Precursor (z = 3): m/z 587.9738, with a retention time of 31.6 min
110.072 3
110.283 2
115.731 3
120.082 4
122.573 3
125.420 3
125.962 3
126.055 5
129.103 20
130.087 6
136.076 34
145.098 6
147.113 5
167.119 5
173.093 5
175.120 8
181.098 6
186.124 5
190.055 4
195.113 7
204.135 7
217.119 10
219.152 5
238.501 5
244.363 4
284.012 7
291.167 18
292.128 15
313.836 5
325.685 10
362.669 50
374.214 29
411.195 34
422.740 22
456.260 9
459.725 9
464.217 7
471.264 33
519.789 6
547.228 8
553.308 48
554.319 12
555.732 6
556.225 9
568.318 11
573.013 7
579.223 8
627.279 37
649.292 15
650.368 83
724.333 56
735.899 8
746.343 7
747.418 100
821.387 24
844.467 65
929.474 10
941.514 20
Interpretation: TAYQYPPPPPPPPPSR
Estimated probability: 0.99
Formula: C84H120N20O22 | Monoisotopic mass: 1760.8886 Da | Bond coverage: 11 of 15 | Source protein: Probable ATP-dependent RNA helicase DDX17 (DDX17, Q92841) | Position in protein: 713-728 | Taxon: Homo sapiens | Precursor neutral mass: 1760.900 Da | Order not shown by the fragments: T1-A2, Y3-Q4, P13-S15
Assigned peaks: y2-H2O++ = 122.57 | Y immonium = 136.08 | a2 = 145.10 | PP-CO internal = 167.12 | b2 = 173.09 | y1 = 175.12 | PP internal = 195.11 | YQ internal = 292.13 | y6++ = 325.69 | y7++ = 374.21 | y8++ = 422.74 | y4 = 456.26 | b4 = 464.22 | y9++ = 471.26 | y10++ = 519.79 | y5 = 553.31 | y11++ = 568.32 | b5 = 627.28 | y6 = 650.37 | b6 = 724.33 | y7 = 747.42 | b7 = 821.39 | y8 = 844.47 | y9 = 941.51

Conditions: organism=Homo sapiens. Ion dissociation was performed by HCD.